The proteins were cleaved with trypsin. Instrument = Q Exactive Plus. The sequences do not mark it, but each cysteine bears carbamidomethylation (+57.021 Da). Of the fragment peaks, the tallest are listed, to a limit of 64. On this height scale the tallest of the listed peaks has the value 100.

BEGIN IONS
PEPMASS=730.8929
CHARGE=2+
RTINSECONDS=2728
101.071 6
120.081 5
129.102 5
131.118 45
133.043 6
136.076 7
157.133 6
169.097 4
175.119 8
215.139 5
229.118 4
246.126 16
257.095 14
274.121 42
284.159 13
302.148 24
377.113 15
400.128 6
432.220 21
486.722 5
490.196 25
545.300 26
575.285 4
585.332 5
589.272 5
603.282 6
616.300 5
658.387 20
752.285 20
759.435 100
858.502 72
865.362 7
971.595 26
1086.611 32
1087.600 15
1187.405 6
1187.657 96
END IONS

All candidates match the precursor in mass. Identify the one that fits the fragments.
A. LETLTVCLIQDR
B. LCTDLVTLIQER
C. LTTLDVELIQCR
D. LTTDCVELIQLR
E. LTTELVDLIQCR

Candidate B. The b and y ion matches total 1 for A, 12 for B, 2 for C, 2 for D and 2 for E.

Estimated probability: 99%
Interpreted peaks: 101.071 imm(Q) | 133.043 imm(C(cam)) | 175.119 y1 | 215.139 int(TL) | 229.118 int(DL) | 246.126 a2 | 274.121 b2 | 377.113 int(CTD) | 432.220 y3 | 490.196 b4 | 545.300 y4 | 575.285 a5 | 585.332 y10-18^2+ | 603.282 b5 | 658.387 y5 | 759.435 y6 | 858.502 y7 | 971.595 y8 | 1086.611 y9 | 1187.657 y10